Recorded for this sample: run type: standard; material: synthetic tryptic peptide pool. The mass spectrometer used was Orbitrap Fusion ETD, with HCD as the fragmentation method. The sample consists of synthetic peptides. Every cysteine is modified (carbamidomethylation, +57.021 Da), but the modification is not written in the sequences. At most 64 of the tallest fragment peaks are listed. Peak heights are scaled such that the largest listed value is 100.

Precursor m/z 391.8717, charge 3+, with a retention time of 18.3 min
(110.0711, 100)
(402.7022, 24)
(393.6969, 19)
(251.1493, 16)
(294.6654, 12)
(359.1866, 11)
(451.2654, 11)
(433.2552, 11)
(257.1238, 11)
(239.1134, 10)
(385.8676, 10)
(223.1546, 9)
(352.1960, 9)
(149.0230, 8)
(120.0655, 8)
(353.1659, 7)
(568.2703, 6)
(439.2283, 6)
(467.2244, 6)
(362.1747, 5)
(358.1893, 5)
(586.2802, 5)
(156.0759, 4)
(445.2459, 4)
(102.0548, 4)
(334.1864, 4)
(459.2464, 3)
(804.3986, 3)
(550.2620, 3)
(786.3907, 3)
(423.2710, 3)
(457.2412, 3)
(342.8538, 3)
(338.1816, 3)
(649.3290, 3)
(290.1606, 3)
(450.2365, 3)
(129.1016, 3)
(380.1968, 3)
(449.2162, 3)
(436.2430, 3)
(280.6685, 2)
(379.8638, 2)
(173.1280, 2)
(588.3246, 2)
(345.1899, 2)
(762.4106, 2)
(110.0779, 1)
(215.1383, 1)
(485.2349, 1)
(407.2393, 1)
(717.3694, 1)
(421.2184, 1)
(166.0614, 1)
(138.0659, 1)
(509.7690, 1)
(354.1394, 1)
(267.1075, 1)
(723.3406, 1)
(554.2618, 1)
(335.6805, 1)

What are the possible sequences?
HLTVHESIHT
Probability: 99%

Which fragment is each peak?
{"102.0548": "y1-H2O", "110.0711": "Imm-H", "120.0655": "y1", "215.1383": "LT internal", "223.1546": "a2", "239.1134": "y2-H2O", "251.1493": "b2", "257.1238": "y2", "267.1075": "HE internal", "294.6654": "b5++", "334.1864": "b3-H2O", "338.1816": "TVH internal", "352.1960": "b3", "353.1659": "y6-H2O++", "354.1394": "HES internal", "359.1866": "b6++", "362.1747": "y6++", "385.8676": "p-H2O+++", "393.6969": "b7-H2O++", "402.7022": "b7++", "423.2710": "a4", "433.2552": "b4-H2O", "439.2283": "y4-H2O", "450.2365": "b8-H2O++", "451.2654": "b4", "457.2412": "y4", "459.2464": "b8++", "467.2244": "TVHE internal", "509.7690": "y9-H2O++", "568.2703": "y5-H2O", "586.2802": "y5", "588.3246": "b5", "717.3694": "b6", "723.3406": "y6", "786.3907": "b7-H2O", "804.3986": "b7"}

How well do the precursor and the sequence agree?
Theoretical m/z = 391.8719, thus error = -0.5 ppm.

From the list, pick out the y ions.
y1, y2, y4, y5 and y6.

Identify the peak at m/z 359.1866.
The ion b6++ accounts for m/z 359.1866: the first 6 residues (HLTVHE), charge 2+.